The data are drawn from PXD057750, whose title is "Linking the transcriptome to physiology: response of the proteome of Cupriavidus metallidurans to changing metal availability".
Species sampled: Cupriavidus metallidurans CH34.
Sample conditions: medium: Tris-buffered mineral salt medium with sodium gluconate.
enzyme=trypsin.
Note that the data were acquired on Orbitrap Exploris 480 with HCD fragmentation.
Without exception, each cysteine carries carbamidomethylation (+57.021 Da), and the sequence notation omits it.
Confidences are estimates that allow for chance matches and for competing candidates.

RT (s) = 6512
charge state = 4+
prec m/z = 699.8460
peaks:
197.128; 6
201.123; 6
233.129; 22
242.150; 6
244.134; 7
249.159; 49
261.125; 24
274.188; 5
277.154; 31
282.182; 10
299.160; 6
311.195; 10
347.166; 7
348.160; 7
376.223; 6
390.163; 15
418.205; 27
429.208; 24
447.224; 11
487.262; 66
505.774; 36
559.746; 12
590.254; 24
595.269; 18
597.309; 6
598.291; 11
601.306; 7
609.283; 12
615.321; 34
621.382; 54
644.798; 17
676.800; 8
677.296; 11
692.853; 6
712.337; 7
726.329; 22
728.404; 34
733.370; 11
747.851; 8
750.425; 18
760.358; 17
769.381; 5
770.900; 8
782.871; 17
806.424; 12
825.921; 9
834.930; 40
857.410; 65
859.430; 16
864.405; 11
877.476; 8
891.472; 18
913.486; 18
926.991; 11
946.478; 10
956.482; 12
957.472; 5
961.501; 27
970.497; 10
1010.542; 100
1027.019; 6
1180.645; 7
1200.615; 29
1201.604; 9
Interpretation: LYVASLDNHLDDHAYIVPGLGDAGDR
ID confidence: 90%
Theoretical neutral mass: 2795.3515 Da; Share of listed intensity explained: 25%; Bond coverage: 10 of 25; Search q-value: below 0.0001; Organism: Cupriavidus metallidurans; Order not fixed by the main ion series: L1-Y2, A4-A14, G19-L20, G21-D22, G24-R26
Labelled peaks:
857.41,y(9)
249.16,a(2)
277.15,b(2)
418.21,y(4)
590.25,y(6)
429.21,y(9)(2+)
782.87,b(14)(2+)
760.36,y(8)
956.48,y(10)
864.41,b(15)(2+)
347.17,y(3)
376.22,b(3)
769.38,y(15)-H2O(2+)
Looks chimeric with: VSLM[Oxidation]LEETGLPYEPHLVR, 3+, precursor 700.37. Ions: y(2) 274.19, b(4) 447.22, y(5) 621.38, y(6) 750.43, y(7) 913.49, y(8) 1010.54, y(10) 1180.65